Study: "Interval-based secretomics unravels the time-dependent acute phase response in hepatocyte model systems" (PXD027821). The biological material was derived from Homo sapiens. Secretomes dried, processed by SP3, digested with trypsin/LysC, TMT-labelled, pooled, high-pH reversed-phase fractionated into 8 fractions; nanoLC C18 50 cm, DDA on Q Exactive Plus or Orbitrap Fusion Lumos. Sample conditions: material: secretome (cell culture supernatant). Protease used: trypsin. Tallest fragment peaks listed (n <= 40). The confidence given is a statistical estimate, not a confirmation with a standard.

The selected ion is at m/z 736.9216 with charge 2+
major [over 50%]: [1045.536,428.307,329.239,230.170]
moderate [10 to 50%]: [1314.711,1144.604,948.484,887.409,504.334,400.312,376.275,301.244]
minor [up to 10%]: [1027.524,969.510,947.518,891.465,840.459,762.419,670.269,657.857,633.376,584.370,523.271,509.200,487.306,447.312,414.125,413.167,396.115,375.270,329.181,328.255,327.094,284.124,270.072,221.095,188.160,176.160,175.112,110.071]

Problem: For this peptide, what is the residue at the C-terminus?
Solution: Lysine (K)

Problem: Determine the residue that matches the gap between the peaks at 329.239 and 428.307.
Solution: The step is 99.068; valine (V) has residue mass 99.068 and matches it.

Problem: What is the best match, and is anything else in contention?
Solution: [TMT6plex]-VVPGEEEQK[TMT6plex]
Reliability: 0.99

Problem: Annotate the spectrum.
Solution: 329.239 b1 | 1045.536 y7 | 230.170 tag ion | 428.307 b2 | 301.244 a1 | 376.275 y1 | 1144.604 y8 | 504.334 y2 | 400.312 a2 | 948.484 y6 | 762.419 y4 | 633.376 y3 | 523.271 y7^2 | 413.167 int(PGEE) | 1027.524 y7-H2O | 670.269 int(PGEEEQ) | 840.459 b6 | 969.510 b7 | 891.465 y5 | 487.306 y2-NH3 | 284.124 int(PGE)

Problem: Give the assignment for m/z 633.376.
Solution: At m/z 633.376 the ion is y3, which denotes the last 3 residues (EQK), charge 1+.

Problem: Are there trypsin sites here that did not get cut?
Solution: No missed sites.

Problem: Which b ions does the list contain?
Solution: b1, b2, b6 and b7.